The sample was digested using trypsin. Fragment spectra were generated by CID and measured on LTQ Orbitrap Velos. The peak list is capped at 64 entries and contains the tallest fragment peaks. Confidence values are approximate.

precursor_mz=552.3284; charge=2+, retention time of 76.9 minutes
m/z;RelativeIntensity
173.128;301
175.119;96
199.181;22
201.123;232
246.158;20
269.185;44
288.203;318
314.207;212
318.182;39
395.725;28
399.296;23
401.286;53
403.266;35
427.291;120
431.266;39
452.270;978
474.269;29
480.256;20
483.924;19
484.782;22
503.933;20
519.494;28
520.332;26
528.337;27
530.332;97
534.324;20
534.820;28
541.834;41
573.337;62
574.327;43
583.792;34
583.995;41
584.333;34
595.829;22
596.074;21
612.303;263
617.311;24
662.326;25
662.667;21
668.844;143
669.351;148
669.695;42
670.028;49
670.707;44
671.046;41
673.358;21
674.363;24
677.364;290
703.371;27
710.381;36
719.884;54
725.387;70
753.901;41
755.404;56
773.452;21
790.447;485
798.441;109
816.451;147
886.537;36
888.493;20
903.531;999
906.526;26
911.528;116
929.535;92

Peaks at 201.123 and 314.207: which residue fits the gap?
The gap comes to 113.084. The residue that fits is leucine or isoleucine (L/I), residue mass 113.084.

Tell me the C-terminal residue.
Arginine, i.e. R.

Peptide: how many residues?
9 amino acid residues.

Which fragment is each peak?
y1	175.119
y2	288.203
y3	401.286
y4	530.332
y5	677.364
y6	790.447
y6(2+)	395.725
y7	903.531
y7(2+)	452.270
b2	201.123
b3	314.207
b4	427.291
b5	574.327
b6	703.371
b7	816.451
b8	929.535
b7-H2O	798.441
b8-H2O	911.528
a2	173.128
a4	399.296
p-CH4SO(2+)	520.332

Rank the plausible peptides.
1. TVIIM[Oxidation]ELIR [99%]